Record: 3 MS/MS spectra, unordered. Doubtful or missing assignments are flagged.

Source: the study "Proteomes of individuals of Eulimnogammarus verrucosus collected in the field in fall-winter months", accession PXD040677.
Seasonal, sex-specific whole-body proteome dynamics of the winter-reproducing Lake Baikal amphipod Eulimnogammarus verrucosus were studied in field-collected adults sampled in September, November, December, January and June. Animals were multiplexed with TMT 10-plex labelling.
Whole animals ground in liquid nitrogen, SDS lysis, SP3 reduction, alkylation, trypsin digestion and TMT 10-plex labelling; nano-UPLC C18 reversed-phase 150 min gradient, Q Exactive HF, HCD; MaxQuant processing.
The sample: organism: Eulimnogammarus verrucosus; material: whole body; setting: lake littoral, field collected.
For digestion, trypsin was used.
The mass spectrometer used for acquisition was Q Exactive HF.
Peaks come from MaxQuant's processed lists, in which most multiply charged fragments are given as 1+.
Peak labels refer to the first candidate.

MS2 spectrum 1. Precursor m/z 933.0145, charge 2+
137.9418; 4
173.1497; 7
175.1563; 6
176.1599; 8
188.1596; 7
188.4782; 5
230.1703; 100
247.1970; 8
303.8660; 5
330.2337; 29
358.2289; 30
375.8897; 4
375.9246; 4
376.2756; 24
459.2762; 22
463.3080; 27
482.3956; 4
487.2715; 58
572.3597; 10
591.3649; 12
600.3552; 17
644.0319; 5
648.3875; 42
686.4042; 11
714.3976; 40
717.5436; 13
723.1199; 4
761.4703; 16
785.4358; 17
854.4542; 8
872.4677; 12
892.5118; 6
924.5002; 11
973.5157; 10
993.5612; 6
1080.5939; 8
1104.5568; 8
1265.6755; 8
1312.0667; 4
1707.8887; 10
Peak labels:
- 376.2756: y1
- 463.3080: y2
- 591.3649: y3
- 648.3875: y4
- 761.4703: y5
- 1080.5939: y8
- 1265.6755: y10
- 358.2289: b1
- 487.2715: b2
- 600.3552: b3
- 714.3976: b4
- 785.4358: b5
- 1104.5568: b8
- 330.2337: a1
- 459.2762: a2
- 572.3597: a3
- 686.4042: a4
- 924.5002: precursor-NH3(2+)
- 230.1703: intact tag
Rank 1: (tmt)-QELNAATM(ox)LGQSK(tmt) (99%)
Precursor error: +0.8 ppm

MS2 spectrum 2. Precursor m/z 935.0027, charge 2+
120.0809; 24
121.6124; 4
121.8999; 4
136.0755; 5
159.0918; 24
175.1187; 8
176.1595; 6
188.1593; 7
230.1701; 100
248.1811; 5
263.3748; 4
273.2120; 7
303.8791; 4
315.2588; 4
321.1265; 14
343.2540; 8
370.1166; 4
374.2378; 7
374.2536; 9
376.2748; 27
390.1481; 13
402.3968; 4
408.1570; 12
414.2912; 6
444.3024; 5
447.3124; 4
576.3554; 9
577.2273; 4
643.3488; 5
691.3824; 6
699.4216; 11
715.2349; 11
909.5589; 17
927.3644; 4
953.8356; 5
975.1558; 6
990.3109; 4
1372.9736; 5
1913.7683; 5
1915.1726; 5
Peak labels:
- 376.2748: y1
- 447.3124: y2
- 576.3554: y3
- 691.3824: y4
- 321.1265: b2
- 408.1570: b3
- 390.1481: b3-H2O
- 120.0809: imm. F
- 159.0918: imm. W
- 230.1701: intact tag
Rank 1: (ac)-MFSWINK(tmt)DEAK(tmt) (99%)
Precursor error: +0.0 ppm

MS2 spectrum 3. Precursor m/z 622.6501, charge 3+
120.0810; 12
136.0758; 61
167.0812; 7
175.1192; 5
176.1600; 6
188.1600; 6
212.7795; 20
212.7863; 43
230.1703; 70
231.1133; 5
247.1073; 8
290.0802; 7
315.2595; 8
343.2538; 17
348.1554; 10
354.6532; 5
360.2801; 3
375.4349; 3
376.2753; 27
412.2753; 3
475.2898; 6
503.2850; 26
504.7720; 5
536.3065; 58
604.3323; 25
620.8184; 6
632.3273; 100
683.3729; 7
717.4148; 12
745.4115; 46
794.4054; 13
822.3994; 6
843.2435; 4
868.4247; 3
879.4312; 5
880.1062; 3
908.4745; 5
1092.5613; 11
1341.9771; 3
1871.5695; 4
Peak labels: nothing assigned
Rank 1: no peptide assigned